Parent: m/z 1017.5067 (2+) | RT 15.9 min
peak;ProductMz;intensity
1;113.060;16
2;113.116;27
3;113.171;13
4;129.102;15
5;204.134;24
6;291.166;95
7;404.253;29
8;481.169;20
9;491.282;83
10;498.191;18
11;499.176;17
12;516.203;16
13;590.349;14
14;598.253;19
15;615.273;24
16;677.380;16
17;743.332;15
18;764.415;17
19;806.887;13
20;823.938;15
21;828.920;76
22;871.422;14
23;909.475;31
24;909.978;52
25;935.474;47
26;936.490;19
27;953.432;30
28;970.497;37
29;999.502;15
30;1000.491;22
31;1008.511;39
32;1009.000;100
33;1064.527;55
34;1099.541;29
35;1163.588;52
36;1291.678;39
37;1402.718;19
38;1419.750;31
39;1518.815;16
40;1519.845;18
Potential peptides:
#1 SEGNGAVQKVEGNSSVSISGK (99%)
Precursor mass error: -1.8 ppm; Explained intensity: 80%; Bonds covered: 15 of 20; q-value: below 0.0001; Residues the ladder does not order: S1-E2, G3-N4, G5-A6, G12-N13, G20-K21
Ion assignments:
1009.00 → precursor-NH3(2+)
291.17 → y3
491.28 → y5
1064.53 → y11
1163.59 → y12
909.98 → y19(2+) M+1
935.47 → y10
1008.51 → precursor-H2O(2+)
1291.68 → y13
970.50 → b10
1419.75 → y14
909.48 → y19(2+)
404.25 → y4
1099.54 → b11
615.27 → b7
204.13 → y2
1402.72 → y14-NH3
598.25 → b7-NH3
498.19 → b6-H2O
499.18 → b6-NH3
764.42 → y8
677.38 → y7
516.20 → b6
1518.82 → y15
823.94 → y17(2+)
743.33 → b8
129.10 → y1-H2O
871.42 → b9
590.35 → y6
806.89 → b17-H2O(2+)

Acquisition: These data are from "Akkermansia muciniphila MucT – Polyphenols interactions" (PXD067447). In terms of species, the sample is from Akkermansia muciniphila ATCC BAA-835. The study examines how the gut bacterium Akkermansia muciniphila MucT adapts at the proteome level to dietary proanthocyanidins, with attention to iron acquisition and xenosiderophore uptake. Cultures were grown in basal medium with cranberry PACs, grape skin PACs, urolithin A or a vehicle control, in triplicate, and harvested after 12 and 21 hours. Sample details: strain: MucT (ATCC BAA-835); material: cells; medium: basal medium; treatment: vehicle control; time: 21 h. Protease used: trypsin. Mass spectrometer: Orbitrap Exploris 480. Fragmentation method: HCD.